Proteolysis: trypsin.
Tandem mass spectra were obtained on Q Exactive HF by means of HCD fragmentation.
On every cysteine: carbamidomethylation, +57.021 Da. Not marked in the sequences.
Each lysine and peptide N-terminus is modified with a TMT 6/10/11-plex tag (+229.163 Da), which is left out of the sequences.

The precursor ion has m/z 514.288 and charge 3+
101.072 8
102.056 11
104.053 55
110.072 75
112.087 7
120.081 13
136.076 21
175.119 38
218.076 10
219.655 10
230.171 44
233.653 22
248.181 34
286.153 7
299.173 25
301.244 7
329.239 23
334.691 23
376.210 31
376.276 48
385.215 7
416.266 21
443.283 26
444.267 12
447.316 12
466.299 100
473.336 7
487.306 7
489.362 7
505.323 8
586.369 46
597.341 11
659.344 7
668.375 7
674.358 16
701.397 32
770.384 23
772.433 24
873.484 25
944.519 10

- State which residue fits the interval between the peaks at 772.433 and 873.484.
  The peaks are 101.051 apart, matching threonine (T) with residue mass 101.048.

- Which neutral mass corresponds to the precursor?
  The neutral mass is 1539.842 Da, from (m/z − 1.00728) × 3.

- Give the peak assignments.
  {"175.12": "y1 +R", "416.27": "y3 +IQ", "586.37": "y5 +GL", "701.40": "y6 +D", "772.43": "y7 +A", "873.48": "y8 +T", "944.52": "y9 +A", "329.24": "b1 +V", "466.30": "b2 +H", "233.65": "b2^2", "597.34": "b3 +M", "299.17": "b3^2", "668.38": "b4 +A", "334.69": "b4^2", "385.22": "b5^2 +T", "286.15": "y2-NH3", "376.21": "b5-H2O^2", "301.24": "a1", "101.07": "Imm-Q", "104.05": "Imm-M", "110.07": "Imm-H", "112.09": "Imm-R-NH3", "230.17": "whole tag"}

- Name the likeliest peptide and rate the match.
  1) VHMATADGLIQR [99%]

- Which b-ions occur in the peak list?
  b1, b2, b3, b4 and b5.

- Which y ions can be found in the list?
  y1, y3, y5, y6, y7, y8 and y9.